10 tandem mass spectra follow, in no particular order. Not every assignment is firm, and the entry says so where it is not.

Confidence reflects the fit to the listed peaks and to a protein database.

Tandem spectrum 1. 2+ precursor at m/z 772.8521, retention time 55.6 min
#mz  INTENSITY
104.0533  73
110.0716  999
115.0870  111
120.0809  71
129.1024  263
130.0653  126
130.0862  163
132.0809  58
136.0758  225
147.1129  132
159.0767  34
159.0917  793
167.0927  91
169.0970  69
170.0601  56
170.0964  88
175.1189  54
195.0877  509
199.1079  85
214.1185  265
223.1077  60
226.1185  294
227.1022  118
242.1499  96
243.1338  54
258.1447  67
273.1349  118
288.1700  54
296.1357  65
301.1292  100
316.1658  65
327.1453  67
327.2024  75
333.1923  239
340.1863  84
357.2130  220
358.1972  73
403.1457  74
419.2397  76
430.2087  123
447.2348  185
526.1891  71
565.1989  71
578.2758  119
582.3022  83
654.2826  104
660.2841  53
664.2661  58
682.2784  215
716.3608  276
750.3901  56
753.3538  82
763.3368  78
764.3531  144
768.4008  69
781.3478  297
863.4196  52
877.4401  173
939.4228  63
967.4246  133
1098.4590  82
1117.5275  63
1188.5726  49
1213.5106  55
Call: HGTDDGVVWMNWK
How sure: firm
Close rivals: none
Elemental formula: C69H97N19O20S; Backbone bonds with an ion: 9 of 12; Protein: Fibrinogen beta chain (FGB, F6PH38); Position in protein: 463-475; Order taken from the database: H1-G2, G6-V7
Ion assignments: imm. H 110.0716, imm. W 159.0917, b2 195.0877, b8 781.3478, y1-18 129.1024, y2 333.1923, b7 682.2784, y3 447.2348, y1-17 130.0862, y5 764.3531, b9 967.4246, y1 147.1129, y3-17 430.2087, y4 578.2758, NW-28 internal 273.1349, a7 654.2826, NW internal 301.1292, a2 167.0927, b10 1098.4590, a8 753.3538, b8-18 763.3368, imm. M 104.0533, b5 526.1891, b6-18 565.1989, y2-17 316.1658, b3 296.1357, b7-18 664.2661, y6 863.4196, GT internal 159.0767

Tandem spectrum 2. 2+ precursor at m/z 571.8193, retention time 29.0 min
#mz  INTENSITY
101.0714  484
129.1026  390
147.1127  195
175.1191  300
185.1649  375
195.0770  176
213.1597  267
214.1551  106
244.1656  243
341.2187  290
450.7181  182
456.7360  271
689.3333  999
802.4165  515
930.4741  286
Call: IVQIGGSNAQR
How sure: good
Close rivals: none
Elemental formula: C47H83N17O16; Backbone bonds with an ion: 4 of 10; Protein: Tetratricopeptide repeat protein 38 (TTC38, A0A9L0TIW2); Position in protein: 405-415; Order taken from the database: I1-V2, G5-Q10
Ion assignments: y7 689.3333, y8 802.4165, imm. Q 101.0714, a2 185.1649, y1 175.1191, b3 341.2187, y9 930.4741, y9-18(2+) 456.7360, b2 213.1597

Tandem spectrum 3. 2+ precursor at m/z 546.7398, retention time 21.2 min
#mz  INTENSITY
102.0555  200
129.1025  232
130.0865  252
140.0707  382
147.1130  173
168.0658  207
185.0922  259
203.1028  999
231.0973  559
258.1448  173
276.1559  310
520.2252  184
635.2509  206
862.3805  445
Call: TENLDDEEK
How sure: firm
Close rivals: none
Elemental formula: C43H69N11O22; Backbone bonds with an ion: 5 of 8; Order taken from the database: T1-E2, N3-L4, D6-E7
Ion assignments: a2 203.1028, b2 231.0973, y7 862.3805, y2 276.1559, y1-17 130.0865, y1-18 129.1025, y5 635.2509, imm. E 102.0555, y4 520.2252, y1 147.1130, y2-18 258.1448

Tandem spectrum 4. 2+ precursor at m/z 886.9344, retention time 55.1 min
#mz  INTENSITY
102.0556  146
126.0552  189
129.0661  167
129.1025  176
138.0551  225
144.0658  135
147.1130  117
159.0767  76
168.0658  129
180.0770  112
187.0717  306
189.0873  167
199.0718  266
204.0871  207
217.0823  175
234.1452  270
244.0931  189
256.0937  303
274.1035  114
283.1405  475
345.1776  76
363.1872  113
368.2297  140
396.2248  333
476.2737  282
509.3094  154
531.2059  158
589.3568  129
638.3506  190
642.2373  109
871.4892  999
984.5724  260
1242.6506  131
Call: DTGEGAEELPGQILESK
How sure: firm
Close rivals: none
Elemental formula: C74H121N19O31; Backbone bonds with an ion: 10 of 16; Protein: Cell growth regulator with EF hand domain protein 1 (CGREF1, F6RYJ8); Position in protein: 251-267; Order taken from the database: D1-T2, E4-A6, P10-Q12
Ion assignments: y8 871.4892, PGQ internal 283.1405, LPGQ internal 396.2248, GE internal 187.0717, b3-18 256.0937, y4 476.2737, y2 234.1452, b2-18 199.0718, y9 984.5724, PGQILE internal 638.3506, GEG internal 244.0931, y1-18 129.1025, b2 217.0823, a2 189.0873, GA internal 129.0661, b6 531.2059, PGQIL internal 509.3094, imm. E 102.0556, y11 1242.6506, y5 589.3568, y1 147.1130, b3 274.1035, y3 363.1872, b7-18 642.2373, TG internal 159.0767, y3-18 345.1776

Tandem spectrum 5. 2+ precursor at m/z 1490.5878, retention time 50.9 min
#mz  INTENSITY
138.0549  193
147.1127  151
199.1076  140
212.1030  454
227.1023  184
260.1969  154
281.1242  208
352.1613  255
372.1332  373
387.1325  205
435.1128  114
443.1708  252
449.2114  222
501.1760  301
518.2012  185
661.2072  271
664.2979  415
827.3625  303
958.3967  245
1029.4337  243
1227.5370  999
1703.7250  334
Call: SSPNC(+57.02)APEC(+57.02)NC(+57.02)PESYPTAMYC(+57.02)DELK
How sure: good
Close rivals: none
Elemental formula: C121H182N32O46S5; Backbone bonds with an ion: 8 of 24; Order taken from the database: S1-C11, P12-Y15, P16-T17, C21-E23
Ion assignments: y10 1227.5370, PN internal 212.1030, y5 664.2979, PNC(+57.02) internal 372.1332, y14 1703.7250, y6 827.3625, PEC(+57.02)N internal 501.1760, PEC(+57.02)NC(+57.02) internal 661.2072, PNC(+57.02)A internal 443.1708, y7 958.3967, y8 1029.4337, PEC(+57.02) internal 387.1325, PE internal 227.1023, y2 260.1969, y1 147.1127, PT internal 199.1076, C(+57.02)NC(+57.02) internal 435.1128

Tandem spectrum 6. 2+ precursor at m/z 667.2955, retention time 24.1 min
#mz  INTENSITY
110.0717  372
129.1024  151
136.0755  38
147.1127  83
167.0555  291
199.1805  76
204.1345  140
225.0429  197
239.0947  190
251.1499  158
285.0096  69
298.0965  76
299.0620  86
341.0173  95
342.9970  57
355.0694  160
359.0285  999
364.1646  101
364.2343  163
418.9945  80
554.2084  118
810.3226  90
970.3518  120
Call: ILHC(+57.02)SC(+57.02)QAC(+57.02)GK
How sure: firm
Close rivals: none
Elemental formula: C52H88N18O17S3; Backbone bonds with an ion: 6 of 10; Protein: Neuroblastoma suppressor of tumorigenicity 1 (NBL1, A0A9L0S7A9); Position in protein: 327-337; Order taken from the database: S5-A8
Ion assignments: imm. H 110.0717, b3 364.2343, y1-18 129.1024, y2 204.1345, y8 970.3518, y9(2+) 554.2084, y3 364.1646, y7 810.3226, y1 147.1127, a2 199.1805

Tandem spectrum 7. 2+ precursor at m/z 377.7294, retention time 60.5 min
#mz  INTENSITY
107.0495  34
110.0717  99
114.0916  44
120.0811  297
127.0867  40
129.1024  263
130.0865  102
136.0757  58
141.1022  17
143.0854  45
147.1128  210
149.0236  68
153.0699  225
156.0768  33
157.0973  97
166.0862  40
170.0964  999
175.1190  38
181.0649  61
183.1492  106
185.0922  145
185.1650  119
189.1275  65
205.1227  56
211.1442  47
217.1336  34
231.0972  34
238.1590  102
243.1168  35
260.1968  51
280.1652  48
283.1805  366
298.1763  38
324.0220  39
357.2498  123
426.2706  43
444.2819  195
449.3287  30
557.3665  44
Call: unassigned

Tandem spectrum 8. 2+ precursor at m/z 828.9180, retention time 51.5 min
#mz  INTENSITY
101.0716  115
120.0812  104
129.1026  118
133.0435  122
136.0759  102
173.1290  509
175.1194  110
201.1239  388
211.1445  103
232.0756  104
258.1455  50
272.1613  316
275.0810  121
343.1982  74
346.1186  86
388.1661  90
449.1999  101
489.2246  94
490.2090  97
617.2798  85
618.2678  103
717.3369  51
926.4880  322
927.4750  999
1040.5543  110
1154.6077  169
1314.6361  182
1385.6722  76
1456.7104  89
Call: SLAFLYSNNELTER
How sure: tentative
Close rivals: none
Ion assignments: a2 173.1290, b2 201.1239, b3 272.1613, y1 175.1194, imm. F 120.0812, imm. Y 136.0759, y12 1456.7104, y11 1385.6722

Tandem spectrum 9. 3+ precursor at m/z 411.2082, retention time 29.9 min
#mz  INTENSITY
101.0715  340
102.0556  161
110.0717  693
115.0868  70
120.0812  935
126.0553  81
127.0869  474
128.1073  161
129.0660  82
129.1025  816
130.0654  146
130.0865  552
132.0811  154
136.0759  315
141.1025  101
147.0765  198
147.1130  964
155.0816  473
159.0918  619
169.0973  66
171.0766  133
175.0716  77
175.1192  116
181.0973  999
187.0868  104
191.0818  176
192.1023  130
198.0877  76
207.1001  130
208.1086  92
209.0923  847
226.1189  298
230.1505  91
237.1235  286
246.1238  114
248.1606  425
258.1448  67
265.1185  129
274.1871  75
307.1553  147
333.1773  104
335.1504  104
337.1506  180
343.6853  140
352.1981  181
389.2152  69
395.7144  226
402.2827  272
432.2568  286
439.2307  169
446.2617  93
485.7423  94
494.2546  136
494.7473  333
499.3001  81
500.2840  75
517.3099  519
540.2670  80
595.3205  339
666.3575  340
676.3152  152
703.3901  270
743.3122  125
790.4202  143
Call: unidentified

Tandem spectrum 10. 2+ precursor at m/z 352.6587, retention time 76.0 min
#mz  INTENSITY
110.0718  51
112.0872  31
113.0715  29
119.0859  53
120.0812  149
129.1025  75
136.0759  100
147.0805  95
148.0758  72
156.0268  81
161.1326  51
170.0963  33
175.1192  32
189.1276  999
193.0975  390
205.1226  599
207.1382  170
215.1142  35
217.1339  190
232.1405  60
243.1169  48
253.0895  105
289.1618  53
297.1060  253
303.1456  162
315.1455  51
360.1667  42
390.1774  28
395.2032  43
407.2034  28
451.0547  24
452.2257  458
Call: no peptide assigned

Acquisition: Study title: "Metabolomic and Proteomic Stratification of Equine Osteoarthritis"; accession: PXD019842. Biological source: Equus caballus. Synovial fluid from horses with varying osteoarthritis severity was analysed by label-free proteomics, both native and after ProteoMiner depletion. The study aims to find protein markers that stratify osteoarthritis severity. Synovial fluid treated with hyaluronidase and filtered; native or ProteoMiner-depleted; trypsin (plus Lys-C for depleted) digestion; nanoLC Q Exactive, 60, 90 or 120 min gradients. The digestion used trypsin. Acquisition was done on Q Exactive.